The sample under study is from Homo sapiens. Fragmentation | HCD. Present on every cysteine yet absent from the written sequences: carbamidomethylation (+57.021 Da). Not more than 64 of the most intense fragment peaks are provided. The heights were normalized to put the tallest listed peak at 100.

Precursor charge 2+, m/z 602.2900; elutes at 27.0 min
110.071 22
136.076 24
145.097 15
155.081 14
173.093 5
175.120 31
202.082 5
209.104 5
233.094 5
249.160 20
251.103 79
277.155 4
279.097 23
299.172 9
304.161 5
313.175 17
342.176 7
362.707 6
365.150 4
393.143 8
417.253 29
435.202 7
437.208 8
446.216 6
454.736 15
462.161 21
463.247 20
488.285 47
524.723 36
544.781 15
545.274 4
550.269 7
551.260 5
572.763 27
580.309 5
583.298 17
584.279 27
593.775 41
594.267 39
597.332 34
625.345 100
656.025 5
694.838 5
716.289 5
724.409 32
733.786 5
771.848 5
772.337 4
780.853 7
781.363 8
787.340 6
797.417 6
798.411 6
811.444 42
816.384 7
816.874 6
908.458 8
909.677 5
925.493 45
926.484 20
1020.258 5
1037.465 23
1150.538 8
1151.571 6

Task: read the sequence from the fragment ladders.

Given a precursor m/z of 602.2900 and a charge of 2+, the neutral mass equals 1202.565 Da.

y ladder, starting at 19.018 for water plus a proton, read from the C-terminus:
y1 175.120: +156.102 = R
y2 304.161: +129.041 = E
y3 417.253: +113.092 = L/I
y4 488.285: +71.032 = A
y5 625.345: +137.060 = H
y6 724.409: +99.064 = V
y7 811.444: +87.035 = S
y8 925.493: +114.049 = N
Gap between the last y ion and the whole peptide (MH+): 278.08 = possibly D + Y, or M + M(+15.99)

b ions: N-terminus first, starting mass one proton (1.007):
b2 279.097: +278.090 = possibly D + Y, or F + M, or M + M(+15.99)
b3 393.143: +114.046 = N
b ion 716.289: +323.146 = possibly H + W
b ion 787.340: +71.051 = A
From the final b ion to the full peptide (MH+, water subtracted): 398.22 = an unread stretch

Result: [278.090 Da]NSVHALER, incomplete where a mass is shown. Read L as L or I.

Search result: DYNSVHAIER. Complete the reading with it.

- DY: calculated 278.090, observed 278.090
The peptide's calculated mass is 1202.568 Da.

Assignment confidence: 99%
Assignments: {"110.071": "immonium H", "136.076": "immonium Y", "175.120": "y1", "202.082": "int NS", "209.104": "int HA", "251.103": "a2", "279.097": "b2", "304.161": "y2", "313.175": "y5(2+)", "362.707": "y6(2+)", "365.150": "a3", "393.143": "b3", "417.253": "y3", "454.736": "y8-NH3(2+)", "462.161": "b4-H2O", "463.247": "y8(2+)", "488.285": "y4", "544.781": "y9(2+)", "593.775": "prec-NH3(2+)", "625.345": "y5", "716.289": "b6", "724.409": "y6", "787.340": "b7", "811.444": "y7", "908.458": "y8-NH3", "925.493": "y8"}